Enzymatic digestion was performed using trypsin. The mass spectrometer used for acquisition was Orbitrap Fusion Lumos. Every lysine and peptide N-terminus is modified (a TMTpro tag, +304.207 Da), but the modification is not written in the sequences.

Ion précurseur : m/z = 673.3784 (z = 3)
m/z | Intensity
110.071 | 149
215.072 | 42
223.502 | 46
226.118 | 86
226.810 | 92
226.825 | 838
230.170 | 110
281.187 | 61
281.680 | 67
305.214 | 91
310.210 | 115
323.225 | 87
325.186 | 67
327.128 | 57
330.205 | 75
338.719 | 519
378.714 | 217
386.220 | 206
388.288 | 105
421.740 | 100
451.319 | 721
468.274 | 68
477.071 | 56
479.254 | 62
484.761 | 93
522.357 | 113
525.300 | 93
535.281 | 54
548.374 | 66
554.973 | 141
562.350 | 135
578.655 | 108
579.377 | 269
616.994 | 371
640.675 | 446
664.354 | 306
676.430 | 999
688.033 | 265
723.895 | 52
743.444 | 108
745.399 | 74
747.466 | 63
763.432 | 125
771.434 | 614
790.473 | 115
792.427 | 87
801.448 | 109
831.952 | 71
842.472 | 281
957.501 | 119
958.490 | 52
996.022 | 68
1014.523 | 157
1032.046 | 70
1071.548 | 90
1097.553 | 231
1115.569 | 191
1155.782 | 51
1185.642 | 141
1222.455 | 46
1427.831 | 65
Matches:
1. YGFVAS(fo)GTLNPQK | strong
Molecular formula: C80[13C]14H146N18[15N]4O26
Monoisotopic mass: 2017.1130 Da
Cleavages seen: 11 of 12
Peak labels: 226.118 internal PQ, 281.680 y2-NH3 2+, 305.214 whole tag, 325.186 internal LNP, 330.205 y3-NH3 2+, 338.719 y3 2+, 451.319 y1, 468.274 b1, 525.300 b2, 562.350 y2-NH3, 579.377 y2, 676.430 y3, 743.444 a4, 771.434 b4, 790.473 y4, 842.472 b5, 957.501 b6, 1014.523 b7, 1097.553 b8-H2O, 1115.569 b8